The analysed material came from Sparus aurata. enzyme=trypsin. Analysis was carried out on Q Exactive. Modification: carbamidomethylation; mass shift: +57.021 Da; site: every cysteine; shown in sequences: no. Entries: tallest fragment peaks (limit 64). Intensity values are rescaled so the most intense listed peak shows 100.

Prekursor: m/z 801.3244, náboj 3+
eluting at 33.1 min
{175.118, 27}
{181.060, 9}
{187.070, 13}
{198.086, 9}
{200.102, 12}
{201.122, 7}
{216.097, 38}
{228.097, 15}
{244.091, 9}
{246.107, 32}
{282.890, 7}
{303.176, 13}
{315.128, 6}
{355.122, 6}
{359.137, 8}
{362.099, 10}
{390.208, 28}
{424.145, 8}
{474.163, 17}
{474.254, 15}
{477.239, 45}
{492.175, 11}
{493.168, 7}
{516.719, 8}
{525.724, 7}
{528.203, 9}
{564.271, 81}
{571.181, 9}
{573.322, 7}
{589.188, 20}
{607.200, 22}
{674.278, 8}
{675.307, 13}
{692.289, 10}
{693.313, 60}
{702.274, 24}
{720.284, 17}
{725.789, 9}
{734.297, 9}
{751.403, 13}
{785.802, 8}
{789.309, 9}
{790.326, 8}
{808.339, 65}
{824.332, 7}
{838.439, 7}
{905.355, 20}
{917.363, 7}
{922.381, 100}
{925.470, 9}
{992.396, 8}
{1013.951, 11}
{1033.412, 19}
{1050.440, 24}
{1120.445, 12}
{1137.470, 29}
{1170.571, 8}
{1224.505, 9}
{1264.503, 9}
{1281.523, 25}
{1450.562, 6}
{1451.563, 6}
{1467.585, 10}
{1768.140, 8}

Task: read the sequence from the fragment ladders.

A precursor at m/z 801.3244 with charge 3+ means a neutral mass of 2400.951 Da.

y ions read from the C-terminal end; the starting point is water plus a proton (19.018):
y1 175.118: +156.100 = R
y2 303.176: +128.058 = Q
y3 390.208: +87.032 = S
y4 477.239: +87.031 = S
y5 564.271: +87.032 = S
y6 693.313: +129.042 = E
y7 808.339: +115.026 = D
y8 922.381: +114.042 = N
y9 1050.440: +128.059 = Q
y10 1137.470: +87.030 = S
y11 1224.505: +87.035 = S
y12 1281.523: +57.018 = G
y(n) 1467.585: +186.062 = a gap consistent with W, or A + D, or E + G
Last y ion to MH+: 934.37 = residues not identified by this step

b ions read from the N-terminal end; the starting point is a proton (1.007):
b(n) 246.107: +245.100 = a gap consistent with M + N
b(n) 492.175: +246.068 = a gap consistent with D + M
b(n) 607.200: +115.025 = D
b(n) 720.284: +113.084 = L/I
b(n) 992.396: +272.112 = residues not identified by this step

Given the precursor mass, the b ion at 720.284 and the y ion at 1467.585 break bonds that are 215.10 apart: a gap consistent with N + T, or Q + S
Given the precursor mass, the b ion at 992.396 and the y ion at 1467.585 break bonds that are 57.02 apart: G
Given the precursor mass, the b ion at 992.396 and the y ion at 1281.523 break bonds that are 129.05 apart: E

Combined: [245.100][246.068]DL[215.10]GEGSSQNDESSSQR. These steps give only the mass of each gap. Any L could be I.

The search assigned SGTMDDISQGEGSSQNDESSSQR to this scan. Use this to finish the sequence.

245.100 = SGT (calculated 245.101)
246.068 = MD (calculated 246.067)
215.10 = SQ (calculated 215.091)
Total: 2400.957 Da calculated, 2400.951 Da from the precursor.

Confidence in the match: 99%
Ions assigned: y8 922.38, y5 564.27, y7 808.34, y6 693.31, y4 477.24, internal SQ 216.10, b3 246.11, y10 1137.47, y3 390.21, y1 175.12, y12 1281.52, b7-H2O 702.27, y9 1050.44, b6 607.20, y8-NH3 905.36, b6-H2O 589.19, y9-NH3 1033.41, b5-H2O 474.16, b7 720.28, b3-H2O 228.10, y6-H2O 675.31, y2 303.18, internal GE 187.07, y10-NH3 1120.45, b5 492.18, a7 692.29, internal MDD 362.10, y14 1467.59, internal GEG 244.09, y14-NH3++ 725.79, y11 1224.51, y12-NH3 1264.50, internal SQ-H2O 198.09, y14++ 734.30, b8-H2O 789.31, y7-H2O 790.33, y9-H2O++ 516.72, b4-H2O 359.14, b10 992.40, y9++ 525.72, b9-H2O 917.36, internal IS 201.12, y14-NH3 M+1 1451.56, internal QGE 315.13, y14-NH3 1450.56